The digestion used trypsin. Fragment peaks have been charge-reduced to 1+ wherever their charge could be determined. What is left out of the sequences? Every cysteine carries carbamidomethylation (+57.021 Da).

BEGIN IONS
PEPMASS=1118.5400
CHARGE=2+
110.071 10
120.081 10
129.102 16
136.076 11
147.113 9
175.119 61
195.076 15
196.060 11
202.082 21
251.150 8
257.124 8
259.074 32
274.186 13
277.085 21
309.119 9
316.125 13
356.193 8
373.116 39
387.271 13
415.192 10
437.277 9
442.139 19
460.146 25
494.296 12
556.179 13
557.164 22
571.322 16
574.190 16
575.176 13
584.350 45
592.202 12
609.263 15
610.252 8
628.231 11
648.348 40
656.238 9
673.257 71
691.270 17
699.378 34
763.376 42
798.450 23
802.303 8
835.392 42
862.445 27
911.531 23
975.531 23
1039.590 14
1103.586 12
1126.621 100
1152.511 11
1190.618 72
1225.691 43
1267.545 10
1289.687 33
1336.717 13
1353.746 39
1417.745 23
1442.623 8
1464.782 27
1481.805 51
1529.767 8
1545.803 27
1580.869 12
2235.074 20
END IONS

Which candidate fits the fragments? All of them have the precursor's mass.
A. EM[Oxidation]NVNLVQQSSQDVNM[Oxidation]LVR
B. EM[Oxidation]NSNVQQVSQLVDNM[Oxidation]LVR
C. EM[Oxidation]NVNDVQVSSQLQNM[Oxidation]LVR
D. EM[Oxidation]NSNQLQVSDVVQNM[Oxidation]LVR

B, which is EM[Oxidation]NSNVQQVSQLVDNM[Oxidation]LVR. Count of matched b and y ions: 6 for A, 15 for B, 5 for C and 6 for D.

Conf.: 99%
Assigned peaks:
mz,ion
175.12,y1
274.19,y2
387.27,y3
648.35,y5
763.38,y6
862.45,y7
975.53,y8
1103.59,y9
1190.62,y10
1289.69,y11
1417.75,y12
1545.80,y13
277.09,b2
592.20,b5
691.27,b6
584.35,y5-CH4SO
699.38,y6-CH4SO
798.45,y7-CH4SO
911.53,y8-CH4SO
1039.59,y9-CH4SO
1126.62,y10-CH4SO
1225.69,y11-CH4SO
1353.75,y12-CH4SO
1481.81,y13-CH4SO
1580.87,y14-CH4SO
259.07,b2-H2O
373.12,b3-H2O
460.15,b4-H2O
574.19,b5-H2O
575.18,b5-NH3
673.26,b6-H2O
802.30,b7-NH3
202.08,int NS
257.12,int QQ
316.13,int NSN
356.19,int VQQ
415.19,int NSNV